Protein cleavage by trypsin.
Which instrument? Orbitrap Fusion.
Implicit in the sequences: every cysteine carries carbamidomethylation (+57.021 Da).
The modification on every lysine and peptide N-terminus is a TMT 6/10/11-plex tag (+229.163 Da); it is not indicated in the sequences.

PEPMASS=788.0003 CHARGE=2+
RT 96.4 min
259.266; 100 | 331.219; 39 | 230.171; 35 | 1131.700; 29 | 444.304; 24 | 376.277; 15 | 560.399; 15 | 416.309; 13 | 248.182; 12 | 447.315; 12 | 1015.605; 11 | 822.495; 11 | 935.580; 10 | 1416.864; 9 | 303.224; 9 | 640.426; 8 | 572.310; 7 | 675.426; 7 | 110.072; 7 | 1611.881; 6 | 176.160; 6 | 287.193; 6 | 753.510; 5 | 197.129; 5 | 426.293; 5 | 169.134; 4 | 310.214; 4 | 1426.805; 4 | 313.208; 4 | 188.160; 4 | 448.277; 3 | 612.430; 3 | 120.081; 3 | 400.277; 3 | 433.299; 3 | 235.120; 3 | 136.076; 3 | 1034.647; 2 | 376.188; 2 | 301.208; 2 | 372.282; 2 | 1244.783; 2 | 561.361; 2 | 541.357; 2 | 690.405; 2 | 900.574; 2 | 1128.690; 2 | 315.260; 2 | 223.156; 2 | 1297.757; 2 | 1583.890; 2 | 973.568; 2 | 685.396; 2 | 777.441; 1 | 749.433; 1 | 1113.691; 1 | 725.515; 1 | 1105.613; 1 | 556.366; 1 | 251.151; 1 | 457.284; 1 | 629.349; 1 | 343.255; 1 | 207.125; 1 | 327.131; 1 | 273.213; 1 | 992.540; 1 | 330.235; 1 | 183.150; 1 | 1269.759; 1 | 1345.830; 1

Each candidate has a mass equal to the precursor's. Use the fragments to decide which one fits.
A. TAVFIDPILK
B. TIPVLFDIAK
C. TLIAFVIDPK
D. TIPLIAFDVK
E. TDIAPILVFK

B. In terms of matched b and y ions, the counts are 4 for A, 17 for B, 5 for C, 7 for D and 3 for E.

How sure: 99%
Peak identities: 120.081 (immonium F); 169.134 (PV-CO internal); 197.129 (PV internal); 230.171 (tag ion); 303.224 (a1); 310.214 (IPV internal); 331.219 (b1); 376.188 (LFD internal); 376.277 (y1); 416.309 (a2); 426.293 (b2-H2O); 444.304 (b2); 447.315 (y2); 457.284 (PVLF internal); 541.357 (b3); 560.399 (y3); 572.310 (PVLFD internal); 612.430 (a4); 640.426 (b4); 675.426 (y4); 685.396 (PVLFDI internal); 725.515 (a5); 753.510 (b5); 822.495 (y5); 900.574 (b6); 935.580 (y6); 1015.605 (b7); 1034.647 (y7); 1113.691 (y8-H2O); 1128.690 (b8); 1131.700 (y8); 1244.783 (y9)